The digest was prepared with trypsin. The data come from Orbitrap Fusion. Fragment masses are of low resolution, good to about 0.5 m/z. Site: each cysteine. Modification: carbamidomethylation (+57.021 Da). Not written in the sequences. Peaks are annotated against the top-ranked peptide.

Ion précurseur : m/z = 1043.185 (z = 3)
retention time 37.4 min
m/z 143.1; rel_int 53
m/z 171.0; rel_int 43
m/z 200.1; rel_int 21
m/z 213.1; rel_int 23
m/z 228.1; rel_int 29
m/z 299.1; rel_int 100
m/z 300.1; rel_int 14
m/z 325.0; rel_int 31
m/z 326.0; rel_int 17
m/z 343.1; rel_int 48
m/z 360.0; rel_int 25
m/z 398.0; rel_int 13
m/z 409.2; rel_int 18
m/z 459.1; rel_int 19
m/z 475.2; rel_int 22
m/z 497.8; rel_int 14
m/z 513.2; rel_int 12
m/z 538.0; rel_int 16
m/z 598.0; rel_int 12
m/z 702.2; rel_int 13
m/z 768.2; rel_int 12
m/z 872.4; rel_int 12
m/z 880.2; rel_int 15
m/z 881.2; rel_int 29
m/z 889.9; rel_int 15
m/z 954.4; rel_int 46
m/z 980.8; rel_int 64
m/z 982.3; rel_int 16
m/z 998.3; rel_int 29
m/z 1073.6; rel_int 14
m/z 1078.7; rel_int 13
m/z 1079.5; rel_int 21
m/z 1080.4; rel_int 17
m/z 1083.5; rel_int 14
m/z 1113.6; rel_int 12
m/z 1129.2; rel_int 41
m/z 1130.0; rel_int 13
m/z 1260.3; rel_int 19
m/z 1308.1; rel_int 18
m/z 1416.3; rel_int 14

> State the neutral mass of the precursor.
Neutral mass = 3 × (m/z − 1.00728) = 3126.533 Da.

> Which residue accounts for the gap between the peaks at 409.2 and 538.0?
For a gap of 128.8, the match is glutamate (E), with residue mass 129.0.

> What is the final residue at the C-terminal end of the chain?
Lysine, K.

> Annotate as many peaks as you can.
409.2 y(3) +FDK | 538.0 y(4) +E | 768.2 y(6) +TE | 881.2 y(7) +L | 1079.5 y(18)++ | 1308.1 y(22)++ | 171.0 b(2) +AV | 299.1 b(3) +Q | 398.0 b(4) +V | 513.2 b(5) +D | 143.1 a(2) | 872.4 b(8) or y(15)++ | 954.4 y(16)++ or b(9)-NH3 | 980.8 y(8) or y(25)-H2O+++

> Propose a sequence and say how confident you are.
AVQVDPDFVYSYTLLGHELVLTEEFDK
How sure: firm, 99%
Next best: nothing close

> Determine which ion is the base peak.
That's b(3) at m/z 299.1, in other words the first 3 residues (AVQ), charge 1+.

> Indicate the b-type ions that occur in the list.
b2, b3, b4 and b5.